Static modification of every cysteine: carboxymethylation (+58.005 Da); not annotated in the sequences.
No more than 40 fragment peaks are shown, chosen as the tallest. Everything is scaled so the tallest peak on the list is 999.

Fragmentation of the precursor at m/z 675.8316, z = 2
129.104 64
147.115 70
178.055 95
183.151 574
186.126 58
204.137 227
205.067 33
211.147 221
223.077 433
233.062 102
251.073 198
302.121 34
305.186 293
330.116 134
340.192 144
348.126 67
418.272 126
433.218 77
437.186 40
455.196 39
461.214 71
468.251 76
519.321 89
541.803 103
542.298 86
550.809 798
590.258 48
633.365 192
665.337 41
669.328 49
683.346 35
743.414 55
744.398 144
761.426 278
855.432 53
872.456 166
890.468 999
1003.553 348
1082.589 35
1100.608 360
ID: MSELEATSVQQK
Probability correct: 90%
Also possible: -
Calculated mass: 1349.6497 Da
Precursor mass error: -0.8 ppm
Share of listed intensity explained: 36%
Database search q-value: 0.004
Source protein: Torsin-1A-interacting protein 1 (TOR1AIP1, A0A8D0S0I0)
Protein positions: 222-233
Organism: Sus scrofa
Order not shown by the fragments: M1-E3, A6-Q11
Peak assignments: 147.115 = y1, 761.426 = y7, 890.468 = y8, 1003.553 = y9, 348.126 = b3, 461.214 = b4, 590.258 = b5, 129.104 = y1-H2O, 743.414 = y7-H2O, 744.398 = y7-NH3, 872.456 = y8-H2O, 330.116 = b3-H2O, 433.218 = a4

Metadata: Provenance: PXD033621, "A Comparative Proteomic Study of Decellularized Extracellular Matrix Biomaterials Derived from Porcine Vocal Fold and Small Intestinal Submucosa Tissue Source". Sample from Sus scrofa. Conditions of this sample: material: small intestinal submucosa; treatment: decellularized (commercial). Proteins were subjected to digestion with trypsin. Source instrument: Orbitrap Fusion.